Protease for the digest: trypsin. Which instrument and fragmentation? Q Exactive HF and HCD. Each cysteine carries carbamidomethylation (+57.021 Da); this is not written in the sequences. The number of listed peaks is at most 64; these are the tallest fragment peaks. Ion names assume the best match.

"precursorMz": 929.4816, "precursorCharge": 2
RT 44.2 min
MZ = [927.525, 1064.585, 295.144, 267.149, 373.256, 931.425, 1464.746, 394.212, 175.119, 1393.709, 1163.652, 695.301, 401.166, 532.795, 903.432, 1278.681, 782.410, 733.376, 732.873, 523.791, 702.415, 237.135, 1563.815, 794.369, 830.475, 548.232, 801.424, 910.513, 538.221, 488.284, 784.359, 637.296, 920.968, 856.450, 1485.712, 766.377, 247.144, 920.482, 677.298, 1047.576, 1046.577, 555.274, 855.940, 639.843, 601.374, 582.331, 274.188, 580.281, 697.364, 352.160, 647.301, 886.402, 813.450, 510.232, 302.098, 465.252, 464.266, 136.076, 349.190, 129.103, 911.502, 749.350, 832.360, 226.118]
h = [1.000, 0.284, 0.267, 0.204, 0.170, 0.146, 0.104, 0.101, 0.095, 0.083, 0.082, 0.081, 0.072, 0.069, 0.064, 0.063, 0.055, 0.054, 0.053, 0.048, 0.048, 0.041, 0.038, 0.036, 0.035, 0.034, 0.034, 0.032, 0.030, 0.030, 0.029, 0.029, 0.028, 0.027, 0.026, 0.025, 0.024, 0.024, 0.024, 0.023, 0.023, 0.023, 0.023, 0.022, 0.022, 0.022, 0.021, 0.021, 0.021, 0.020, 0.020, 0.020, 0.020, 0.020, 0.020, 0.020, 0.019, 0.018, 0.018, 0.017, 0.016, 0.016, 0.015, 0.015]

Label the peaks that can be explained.
  927.525 y8
  1064.585 y9
  295.144 b2
  267.149 a2
  373.256 y3
  931.425 b8
  1464.746 y13
  394.212 b3
  175.119 y1
  1393.709 y12
  1163.652 y10
  695.301 b6
  401.166 int VADD
  532.795 y9++
  903.432 a8
  1278.681 y11
  782.410 y14++
  733.376 y13++ 13C
  732.873 y13++
  523.791 y9-H2O++
  702.415 y6
  237.135 int VH
  1563.815 y14
  794.369 b7
  830.475 y7
  488.284 y4
  920.968 parent-NH3++
  1485.712 b13
  766.377 a7
  247.144 int FV
  677.298 b6-H2O
  1047.576 y9-H2O 13C
  1046.577 y9-H2O
  555.274 int PQTLD
  855.940 y15++
  639.843 y11++
  582.331 y10++
  274.188 y2
  580.281 b5
  697.364 y12++
  352.160 int DVH
  813.450 y7-NH3
  302.098 int ADD
  465.252 b4
  464.266 y8++
  226.118 int PQ

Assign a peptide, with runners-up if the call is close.
1. FFVADDVHPQTLDVVR | 0.99

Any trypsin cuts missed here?
Missed cleavages: none.

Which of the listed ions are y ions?
y1, y2, y3, y4, y6, y7, y8, y9, y10, y11, y12, y13, y14 and y15.

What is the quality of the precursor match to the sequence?
The error is +3.5 ppm, given a calculated m/z of 929.4783.

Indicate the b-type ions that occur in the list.
b2, b3, b4, b5, b6, b7, b8 and b13.